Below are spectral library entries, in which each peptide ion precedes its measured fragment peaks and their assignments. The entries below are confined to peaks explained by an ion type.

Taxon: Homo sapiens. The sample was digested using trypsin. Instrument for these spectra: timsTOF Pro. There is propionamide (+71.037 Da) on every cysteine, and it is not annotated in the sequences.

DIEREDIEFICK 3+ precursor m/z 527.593
(288.138,4) internal IC / (321.160,49) y2 / (434.248,27) y3
(514.264,5) b4 / (530.218,13) internal ERED / (581.312,47) y4
(643.305,19) b5 / (667.829,4) y10-H2O++ / (668.318,6) y10-NH3++
(676.832,47) y10++ / (692.341,10) y5-H2O / (710.357,29) y5
(758.331,100) b6 / (853.404,6) b7-H2O / (871.412,41) b7
(982.449,4) b8-H2O / (1000.460,10) b8 / (1001.466,10) b8 13C
Probability correct: 99%